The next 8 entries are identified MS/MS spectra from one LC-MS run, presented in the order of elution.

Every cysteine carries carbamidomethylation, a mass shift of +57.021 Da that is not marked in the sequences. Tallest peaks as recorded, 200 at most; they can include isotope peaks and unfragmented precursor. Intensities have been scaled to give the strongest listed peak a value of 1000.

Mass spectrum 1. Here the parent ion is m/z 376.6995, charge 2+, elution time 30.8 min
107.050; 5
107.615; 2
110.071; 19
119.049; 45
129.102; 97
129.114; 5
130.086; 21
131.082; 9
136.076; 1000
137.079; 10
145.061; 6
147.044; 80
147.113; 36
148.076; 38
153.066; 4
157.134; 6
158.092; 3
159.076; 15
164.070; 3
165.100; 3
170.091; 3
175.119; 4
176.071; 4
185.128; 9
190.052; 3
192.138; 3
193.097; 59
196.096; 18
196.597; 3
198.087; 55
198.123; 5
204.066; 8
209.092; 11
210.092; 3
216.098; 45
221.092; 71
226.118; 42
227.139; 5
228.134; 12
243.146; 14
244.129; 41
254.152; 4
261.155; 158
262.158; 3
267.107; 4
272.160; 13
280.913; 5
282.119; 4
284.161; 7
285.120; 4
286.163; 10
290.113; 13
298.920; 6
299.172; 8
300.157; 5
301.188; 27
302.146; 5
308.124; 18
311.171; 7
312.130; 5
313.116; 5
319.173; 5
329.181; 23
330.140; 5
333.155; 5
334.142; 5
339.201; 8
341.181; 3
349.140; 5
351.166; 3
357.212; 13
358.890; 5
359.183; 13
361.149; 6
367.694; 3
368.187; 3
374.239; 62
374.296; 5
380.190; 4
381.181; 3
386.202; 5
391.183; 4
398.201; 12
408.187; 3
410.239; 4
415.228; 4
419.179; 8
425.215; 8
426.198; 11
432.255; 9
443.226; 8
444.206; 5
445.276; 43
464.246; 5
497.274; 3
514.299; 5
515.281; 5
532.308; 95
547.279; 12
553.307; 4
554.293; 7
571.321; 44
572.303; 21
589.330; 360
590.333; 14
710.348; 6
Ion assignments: y1-H2O 129.102, y1-NH3 130.086, internal SA-CO 131.082, imm Y 136.076, imm Y+i 137.079, internal GS 145.061, y1 147.113, internal AL-CO 157.134, internal SA 159.076, internal AL 185.128, a2 193.097, internal GSA-H2O 198.087, internal GSA 216.098, b2 221.092, internal LN 228.134, y2-H2O 243.146, y2-NH3 244.129, internal SAL-H2O 254.152, y2 261.155, y2+i 262.158, internal SAL 272.160, y6-H2O(2+) 286.163, b3-H2O 290.113, internal ALN 299.172, b3 308.124, internal GSAL 329.181, y3-NH3 357.212, b4-H2O 361.149, p-H2O(2+) 367.694, p-NH3(2+) 368.187, y3 374.239, internal SALN 386.202, y4 445.276, y5-H2O 514.299, y5-NH3 515.281, y5 532.308, y6-H2O 571.321, y6-NH3 572.303, y6 589.330, y6+i 590.333
Best match: YGSALNK [99%]
Mods: none; Chemical formula: C33H53N9O11; Calculated mass: 751.3865 Da; Explained intensity: 81%; Backbone bonds with an ion: 6 of 6; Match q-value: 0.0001; Stretches of unproven order: none

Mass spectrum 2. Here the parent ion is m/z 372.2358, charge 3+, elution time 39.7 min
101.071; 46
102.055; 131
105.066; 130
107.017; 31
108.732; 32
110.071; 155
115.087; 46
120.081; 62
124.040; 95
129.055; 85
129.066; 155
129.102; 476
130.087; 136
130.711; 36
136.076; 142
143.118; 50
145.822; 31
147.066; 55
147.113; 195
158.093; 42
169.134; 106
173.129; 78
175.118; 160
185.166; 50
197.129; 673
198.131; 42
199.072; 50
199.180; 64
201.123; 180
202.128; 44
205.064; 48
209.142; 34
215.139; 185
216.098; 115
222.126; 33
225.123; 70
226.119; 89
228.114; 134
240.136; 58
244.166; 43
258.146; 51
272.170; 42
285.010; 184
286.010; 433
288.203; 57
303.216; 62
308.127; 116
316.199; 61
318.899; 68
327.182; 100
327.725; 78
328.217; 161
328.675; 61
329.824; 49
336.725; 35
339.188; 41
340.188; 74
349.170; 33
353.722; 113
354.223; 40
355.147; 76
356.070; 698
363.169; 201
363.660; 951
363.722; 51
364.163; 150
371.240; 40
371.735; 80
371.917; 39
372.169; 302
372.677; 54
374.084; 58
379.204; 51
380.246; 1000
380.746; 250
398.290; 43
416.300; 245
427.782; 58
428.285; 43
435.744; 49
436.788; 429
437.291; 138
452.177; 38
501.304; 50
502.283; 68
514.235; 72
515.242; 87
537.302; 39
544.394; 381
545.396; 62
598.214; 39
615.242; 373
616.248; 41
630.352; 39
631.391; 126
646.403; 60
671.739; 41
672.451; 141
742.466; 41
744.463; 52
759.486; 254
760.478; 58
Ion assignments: imm Q 101.071, a1 102.055, y1-H2O 129.102, y1-NH3 130.087, y1 147.113, a2 215.139, b2-H2O 225.123, y2 303.216, y5(2+) 336.725, y6(2+) 380.246, y6(2+)+i 380.746, y3-H2O 398.290, y3 416.300, y7-H2O(2+) 427.782, y7-H2O(2+)+i 428.285, y7(2+) 436.788, y7(2+)+i 437.291, y4 544.394, y4+i 545.396, y5 672.451, y6-NH3 742.466, y6 759.486
Best match: EIISQKIRK [99%]
Mods: none; Chemical formula: C49H91N15O14; Calculated mass: 1113.6870 Da; Explained intensity: 33%; Backbone bonds with an ion: 7 of 8; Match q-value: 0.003; Stretches of unproven order: E1-I2

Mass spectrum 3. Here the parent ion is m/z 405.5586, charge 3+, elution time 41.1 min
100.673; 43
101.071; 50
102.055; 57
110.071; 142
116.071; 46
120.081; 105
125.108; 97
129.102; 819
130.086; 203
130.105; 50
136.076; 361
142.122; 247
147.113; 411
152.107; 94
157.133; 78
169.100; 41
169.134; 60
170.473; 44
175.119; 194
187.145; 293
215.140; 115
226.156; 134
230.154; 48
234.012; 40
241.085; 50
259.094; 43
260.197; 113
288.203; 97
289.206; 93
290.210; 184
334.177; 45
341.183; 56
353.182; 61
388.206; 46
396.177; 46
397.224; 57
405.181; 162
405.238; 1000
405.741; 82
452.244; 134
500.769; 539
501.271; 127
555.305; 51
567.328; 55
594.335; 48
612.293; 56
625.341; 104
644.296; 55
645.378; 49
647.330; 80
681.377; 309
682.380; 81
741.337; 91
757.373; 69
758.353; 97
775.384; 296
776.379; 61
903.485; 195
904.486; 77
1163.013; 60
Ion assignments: imm Q 101.071, imm E 102.055, y1-H2O 129.102, y1-NH3 130.086, y1-H2O+i 130.105, y1 147.113, a2 187.145, b2 215.140, y2 260.197, y7(2+) 452.244, y8(2+) 500.769, y8(2+)+i 501.271, y5 647.330, y6-H2O 757.373, y6-NH3 758.353, y6 775.384, y7 903.485, y7+i 904.486
Best match: LTPKQEEELK [99%]
Mods: none; Chemical formula: C53H91N13O19; Calculated mass: 1213.6554 Da; Explained intensity: 44%; Backbone bonds with an ion: 6 of 9; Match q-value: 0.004; Stretches of unproven order: L1-T2

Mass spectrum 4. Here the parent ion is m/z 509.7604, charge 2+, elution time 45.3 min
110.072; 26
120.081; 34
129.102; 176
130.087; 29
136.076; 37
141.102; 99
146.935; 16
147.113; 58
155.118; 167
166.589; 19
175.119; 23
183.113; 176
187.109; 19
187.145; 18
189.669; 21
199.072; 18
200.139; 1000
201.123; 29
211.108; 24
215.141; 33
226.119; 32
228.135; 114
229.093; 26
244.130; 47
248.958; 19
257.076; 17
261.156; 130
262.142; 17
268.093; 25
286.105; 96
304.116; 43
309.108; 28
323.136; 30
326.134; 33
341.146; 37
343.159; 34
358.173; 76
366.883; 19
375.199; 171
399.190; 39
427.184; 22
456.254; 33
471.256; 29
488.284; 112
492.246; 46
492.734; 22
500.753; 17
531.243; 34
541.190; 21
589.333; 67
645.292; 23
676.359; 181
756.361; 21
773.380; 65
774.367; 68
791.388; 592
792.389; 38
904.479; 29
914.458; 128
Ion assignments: y1-H2O 129.102, y1-NH3 130.087, y1 147.113, internal TL-CO 187.145, a2 200.139, b2-NH3 211.108, internal TL 215.141, b2 228.135, internal NN 229.093, y2-NH3 244.130, y2 261.156, internal DST-H2O 286.105, internal DST 304.116, b3-NH3 326.134, b3 343.159, y3-NH3 358.173, y3 375.199, y4-NH3 471.256, y4 488.284, p-H2O(2+) 500.753, b5 531.243, y5 589.333, y6 676.359, y7-H2O 773.380, y7-NH3 774.367, y7 791.388, y7+i 792.389, y8 904.479
Best match: NIDSTLNNK [99%]
Mods: none; Chemical formula: C41H71N13O17; Calculated mass: 1017.5091 Da; Explained intensity: 73%; Backbone bonds with an ion: 8 of 8; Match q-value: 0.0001; Stretches of unproven order: none

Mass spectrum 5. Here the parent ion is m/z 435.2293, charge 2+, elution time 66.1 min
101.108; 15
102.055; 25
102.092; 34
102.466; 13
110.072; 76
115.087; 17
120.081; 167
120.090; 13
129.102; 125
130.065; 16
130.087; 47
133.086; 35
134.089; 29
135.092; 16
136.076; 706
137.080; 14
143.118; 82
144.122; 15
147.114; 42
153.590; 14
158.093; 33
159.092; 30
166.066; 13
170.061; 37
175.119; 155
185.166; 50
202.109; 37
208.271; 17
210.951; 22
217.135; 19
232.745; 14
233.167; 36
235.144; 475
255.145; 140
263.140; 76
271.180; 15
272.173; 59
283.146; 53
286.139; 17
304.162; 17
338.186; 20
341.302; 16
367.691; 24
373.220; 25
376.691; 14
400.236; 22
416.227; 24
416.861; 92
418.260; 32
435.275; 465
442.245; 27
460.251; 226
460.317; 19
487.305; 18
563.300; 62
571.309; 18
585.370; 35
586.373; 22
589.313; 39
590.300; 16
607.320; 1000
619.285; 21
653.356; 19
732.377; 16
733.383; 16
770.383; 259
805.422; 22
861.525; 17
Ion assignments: imm F 120.081, imm Y 136.076, imm Y+i 137.080, y1-NH3 158.093, y1 175.119, a2 235.144, y2-NH3 255.145, b2 263.140, y2 272.173, internal STP 286.139, y5(2+) 304.162, y3 373.220, y6-H2O(2+) 376.691, y4-H2O 442.245, y4 460.251, y5-H2O 589.313, y5-NH3 590.300, y5 607.320, y6 770.383
Best match: VYFSTPR [99%]
Mods: none; Chemical formula: C41H60N10O11; Calculated mass: 868.4443 Da; Explained intensity: 64%; Backbone bonds with an ion: 6 of 6; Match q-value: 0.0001; Stretches of unproven order: none

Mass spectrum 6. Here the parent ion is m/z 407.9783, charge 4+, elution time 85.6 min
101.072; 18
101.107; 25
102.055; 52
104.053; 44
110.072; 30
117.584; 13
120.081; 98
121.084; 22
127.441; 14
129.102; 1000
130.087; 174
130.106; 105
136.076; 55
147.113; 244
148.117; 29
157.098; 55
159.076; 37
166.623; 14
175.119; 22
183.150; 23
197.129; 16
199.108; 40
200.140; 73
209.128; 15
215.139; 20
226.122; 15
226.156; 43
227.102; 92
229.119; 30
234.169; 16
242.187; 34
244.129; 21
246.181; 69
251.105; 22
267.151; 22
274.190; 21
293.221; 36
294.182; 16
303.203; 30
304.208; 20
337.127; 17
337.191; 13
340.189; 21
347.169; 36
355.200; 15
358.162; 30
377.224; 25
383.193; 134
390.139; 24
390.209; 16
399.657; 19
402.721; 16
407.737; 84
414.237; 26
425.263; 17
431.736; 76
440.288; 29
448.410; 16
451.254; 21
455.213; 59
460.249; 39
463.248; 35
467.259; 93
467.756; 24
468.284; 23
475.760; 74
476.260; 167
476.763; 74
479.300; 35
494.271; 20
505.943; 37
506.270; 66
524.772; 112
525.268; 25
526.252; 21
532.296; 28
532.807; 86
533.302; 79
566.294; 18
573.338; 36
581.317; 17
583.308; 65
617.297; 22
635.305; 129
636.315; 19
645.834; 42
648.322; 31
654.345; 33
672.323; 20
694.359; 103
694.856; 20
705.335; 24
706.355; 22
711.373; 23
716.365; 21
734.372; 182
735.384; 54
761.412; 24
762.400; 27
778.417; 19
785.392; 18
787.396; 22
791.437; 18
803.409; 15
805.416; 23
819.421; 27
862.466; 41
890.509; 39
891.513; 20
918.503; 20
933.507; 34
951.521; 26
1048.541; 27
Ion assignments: imm K 101.107, imm E 102.055, imm M 104.053, y1-H2O 129.102, y1-NH3 130.087, y1-H2O+i 130.106, y1 147.113, y1+i 148.117, b2 242.187, y2 246.181, b6-NH3(2+) 340.189, internal KPE 355.200, internal EID 358.162, y3 377.224, internal DAKV 414.237, y7(2+) 431.736, a4 440.288, b4-NH3 451.254, internal PEID 455.213, y12(3+) 463.248, y8(2+) 467.259, y8(2+)+i 467.756, b4 468.284, y13(3+) 505.943, y4 506.270, y9(2+) 524.772, internal PEIDA 526.252, y10(2+) 581.317, y5-H2O 617.297, y5 635.305, y11(2+) 645.834, internal PEIDAK 654.345, y12(2+) 694.359, y12(2+)+i 694.856, y6-H2O 716.365, y6 734.372, y7 862.466, y8 933.507, y9 1048.541
Best match: IKPEIDAKVEEMVK [99%]
Mods: none; Chemical formula: C72H125N17O23S; Calculated mass: 1627.8855 Da; Explained intensity: 55%; Backbone bonds with an ion: 13 of 13; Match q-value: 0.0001; Stretches of unproven order: none

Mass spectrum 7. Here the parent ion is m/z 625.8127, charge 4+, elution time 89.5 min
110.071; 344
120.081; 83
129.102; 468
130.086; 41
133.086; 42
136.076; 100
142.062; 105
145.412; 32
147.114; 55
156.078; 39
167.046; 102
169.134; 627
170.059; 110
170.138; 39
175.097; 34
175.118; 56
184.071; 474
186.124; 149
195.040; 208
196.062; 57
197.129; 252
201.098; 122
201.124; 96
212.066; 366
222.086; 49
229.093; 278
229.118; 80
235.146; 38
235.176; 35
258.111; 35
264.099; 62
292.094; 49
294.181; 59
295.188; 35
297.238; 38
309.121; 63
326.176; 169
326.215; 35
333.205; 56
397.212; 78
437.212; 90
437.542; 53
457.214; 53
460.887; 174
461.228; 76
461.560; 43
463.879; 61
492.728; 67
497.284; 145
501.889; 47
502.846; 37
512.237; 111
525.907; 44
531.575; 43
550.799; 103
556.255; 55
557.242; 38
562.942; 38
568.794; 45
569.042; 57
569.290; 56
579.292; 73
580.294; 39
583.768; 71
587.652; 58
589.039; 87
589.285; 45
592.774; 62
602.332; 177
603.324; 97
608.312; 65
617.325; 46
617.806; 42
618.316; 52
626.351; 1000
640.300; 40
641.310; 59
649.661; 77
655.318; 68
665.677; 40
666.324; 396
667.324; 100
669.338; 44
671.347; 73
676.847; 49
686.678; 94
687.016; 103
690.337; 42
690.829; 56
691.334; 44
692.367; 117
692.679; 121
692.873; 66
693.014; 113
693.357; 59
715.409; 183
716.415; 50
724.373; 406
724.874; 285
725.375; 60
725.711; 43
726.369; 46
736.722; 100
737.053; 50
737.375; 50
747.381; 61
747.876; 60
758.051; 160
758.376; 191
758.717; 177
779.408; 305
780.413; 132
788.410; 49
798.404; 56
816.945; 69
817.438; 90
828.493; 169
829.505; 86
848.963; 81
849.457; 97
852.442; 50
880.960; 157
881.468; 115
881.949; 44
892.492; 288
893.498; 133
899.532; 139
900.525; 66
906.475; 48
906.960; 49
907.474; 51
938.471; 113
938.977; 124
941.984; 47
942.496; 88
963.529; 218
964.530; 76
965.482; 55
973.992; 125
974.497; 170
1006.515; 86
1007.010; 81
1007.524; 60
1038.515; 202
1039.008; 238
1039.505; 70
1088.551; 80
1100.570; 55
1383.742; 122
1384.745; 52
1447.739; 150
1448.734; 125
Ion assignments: imm H 110.071, imm Y 136.076, y1 175.118, a2 201.098, b2-NH3 212.066, b2 229.093, b3-NH3 309.121, internal PVEAD 512.237, y10(2+) 550.799, internal PSYHA 556.255, y22(4+) 568.794, y22(4+)+i 569.042, y22(4+)+2i 569.290, y5 579.292, y5+i 580.294, y19(3+) 649.661, y6 666.324, y6+i 667.324, internal PSYHAL 669.338, y20(3+) 692.679, y20(3+)+i 693.014, y7-CH4SO 715.409, y7-CH4SO+i 716.415, y13(2+) 724.373, y13(2+)+i 724.874, y13(2+)+2i 725.375, y22(3+) 758.051, y7 779.408, y7+i 780.413, y8-CH4SO 828.493, y17-CH4SO(2+) 848.963, y17-CH4SO(2+)+i 849.457, y16(2+) 852.442, y17(2+) 880.960, y17(2+)+i 881.468, y8 892.492, y8+i 893.498, y9-CH4SO 899.532, y18-CH4SO(2+) 906.475, y18(2+) 938.471, y18(2+)+i 938.977, y9 963.529, y9+i 964.530, y19-NH3(2+) 965.482, y19(2+) 973.992, y19(2+)+i 974.497, y20-CH4SO(2+) 1006.515, y20-CH4SO(2+)+i 1007.010, y20(2+) 1038.515, y20(2+)+i 1039.008, y20(2+)+2i 1039.505, y13-CH4SO 1383.742, y13-CH4SO+i 1384.745, y13 1447.739, y13+i 1448.734
Best match: NNPVEADGAGKPSYHALLSSM[+15.9949]LGR [99%]
Mods: oxidation on M21; Chemical formula: C106H170N32O36S; Calculated mass: 2499.2176 Da; Explained intensity: 45%; Backbone bonds with an ion: 14 of 23; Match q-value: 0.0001; Stretches of unproven order: P3-V4, A9-K11, P12-Y14, S20-G23

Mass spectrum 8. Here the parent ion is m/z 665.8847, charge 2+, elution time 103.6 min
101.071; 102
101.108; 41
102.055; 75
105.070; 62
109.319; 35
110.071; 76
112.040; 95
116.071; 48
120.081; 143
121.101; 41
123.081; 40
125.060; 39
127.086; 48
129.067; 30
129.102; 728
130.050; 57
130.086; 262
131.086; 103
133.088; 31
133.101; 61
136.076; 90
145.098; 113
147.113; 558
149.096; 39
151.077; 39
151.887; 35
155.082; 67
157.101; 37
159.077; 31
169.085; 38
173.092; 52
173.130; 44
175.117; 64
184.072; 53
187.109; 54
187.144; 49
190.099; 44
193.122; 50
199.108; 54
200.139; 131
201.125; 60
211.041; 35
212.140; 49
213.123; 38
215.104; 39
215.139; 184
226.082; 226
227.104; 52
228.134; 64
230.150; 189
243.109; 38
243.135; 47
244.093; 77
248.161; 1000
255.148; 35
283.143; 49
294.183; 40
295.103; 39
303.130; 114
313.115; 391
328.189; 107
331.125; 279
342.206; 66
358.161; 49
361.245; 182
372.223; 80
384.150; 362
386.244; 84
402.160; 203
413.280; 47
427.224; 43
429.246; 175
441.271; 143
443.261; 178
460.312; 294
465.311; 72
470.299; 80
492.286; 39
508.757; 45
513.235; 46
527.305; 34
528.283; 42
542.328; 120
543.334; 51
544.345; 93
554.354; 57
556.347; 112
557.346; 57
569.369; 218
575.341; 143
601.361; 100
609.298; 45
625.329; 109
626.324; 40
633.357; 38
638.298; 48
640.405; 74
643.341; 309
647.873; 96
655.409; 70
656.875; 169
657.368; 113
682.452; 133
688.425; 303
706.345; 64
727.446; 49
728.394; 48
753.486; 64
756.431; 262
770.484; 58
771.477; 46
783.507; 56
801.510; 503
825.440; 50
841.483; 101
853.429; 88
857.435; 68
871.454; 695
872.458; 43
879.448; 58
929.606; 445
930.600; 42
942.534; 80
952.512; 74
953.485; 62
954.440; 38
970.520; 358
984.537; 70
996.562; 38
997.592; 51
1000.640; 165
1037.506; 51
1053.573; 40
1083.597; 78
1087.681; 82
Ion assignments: imm K 101.108, a1 102.055, y1-H2O 129.102, b1 130.050, y1-NH3 130.086, y1 147.113, internal SA 159.077, internal DV-CO 187.109, internal IT-CO 187.144, internal AK 200.139, internal DV 215.104, internal IT 215.139, b2-H2O 226.082, y2-H2O 230.150, b2 244.093, y2 248.161, a3 303.130, b3-H2O 313.115, internal IDV 328.189, b3 331.125, y3 361.245, b4-H2O 384.150, b4 402.160, b8-H2O(2+) 427.224, internal LIDV 441.271, y4 460.312, internal KLID 470.299, b5-NH3 513.235, y10(2+) 544.345, y5 575.341, y11(2+) 601.361, b6-H2O 625.329, b6 643.341, p-H2O(2+) 656.875, p-NH3(2+) 657.368, y6 688.425, b7 756.431, y7 801.510, b8 871.454, b8+i 872.458, y8 929.606, b9-H2O 952.512, b9 970.520, y9 1000.640, b10 1083.597, y10 1087.681
Best match: [+42.0106]-SNSAKLIDVITK [99%]
Mods: acetylation on the N-terminus; Chemical formula: C58H103N15O20; Calculated mass: 1329.7504 Da; Explained intensity: 64%; Backbone bonds with an ion: 11 of 11; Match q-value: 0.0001; Stretches of unproven order: none

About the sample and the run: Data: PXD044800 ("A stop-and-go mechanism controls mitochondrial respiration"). organism=Saccharomyces cerevisiae. Experimental condition: material: mitochondria. Enzyme used for proteolysis: trypsin. Source instrument: Orbitrap Exploris 480.